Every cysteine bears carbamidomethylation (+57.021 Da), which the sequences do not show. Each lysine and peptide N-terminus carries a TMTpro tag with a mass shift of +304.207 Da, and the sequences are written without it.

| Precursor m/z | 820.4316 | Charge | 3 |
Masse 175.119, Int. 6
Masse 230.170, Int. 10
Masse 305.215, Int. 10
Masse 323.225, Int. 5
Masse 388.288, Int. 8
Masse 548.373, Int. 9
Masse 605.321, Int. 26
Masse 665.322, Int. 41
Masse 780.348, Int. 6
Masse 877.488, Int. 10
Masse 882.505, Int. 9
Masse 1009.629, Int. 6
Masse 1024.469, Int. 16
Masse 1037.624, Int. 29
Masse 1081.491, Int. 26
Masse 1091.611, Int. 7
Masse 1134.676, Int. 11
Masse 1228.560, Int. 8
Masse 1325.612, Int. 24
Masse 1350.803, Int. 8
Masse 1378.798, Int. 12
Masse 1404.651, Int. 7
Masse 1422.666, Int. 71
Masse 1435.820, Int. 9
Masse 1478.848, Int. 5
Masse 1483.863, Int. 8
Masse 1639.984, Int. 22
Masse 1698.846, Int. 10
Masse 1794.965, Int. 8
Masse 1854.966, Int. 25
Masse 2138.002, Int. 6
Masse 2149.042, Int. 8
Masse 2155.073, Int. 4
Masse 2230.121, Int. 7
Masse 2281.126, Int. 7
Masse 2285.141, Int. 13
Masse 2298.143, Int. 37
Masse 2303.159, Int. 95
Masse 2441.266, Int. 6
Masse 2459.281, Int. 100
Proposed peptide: GQDKPPFGPFDSGASTSR 99%
Mods: only the fixed ones
Elemental formula: C96[13C]14H169N25[15N]4O34
Theoretical neutral mass: 2458.2738 Da
Precursor mass error: -0.3 ppm
Share of listed intensity explained: 61%
Order not fixed by the main ion series: G1-D3, P9-F10, S12-S17
Matched peaks: {"p": 2459.281, "y14": 1422.666, "y7": 665.322, "b4": 1037.624, "b3": 605.321, "y11": 1081.491, "y15": 1854.966, "y13": 1325.612, "y10": 1024.469, "b7": 1378.798, "b5": 1134.676, "cleaved tag": 305.215, "b8": 1435.820, "a7": 1350.803, "b11": 1794.965, "y12": 1228.560, "y14-H2O": 1404.651, "y1": 175.119, "a4": 1009.629, "y8": 780.348}

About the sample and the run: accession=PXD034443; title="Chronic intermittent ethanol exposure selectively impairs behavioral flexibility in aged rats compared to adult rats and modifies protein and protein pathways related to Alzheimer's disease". The sample was taken from Rattus norvegicus. The enzyme used for digestion was trypsin. Tandem mass spectra were obtained on Q Exactive HF.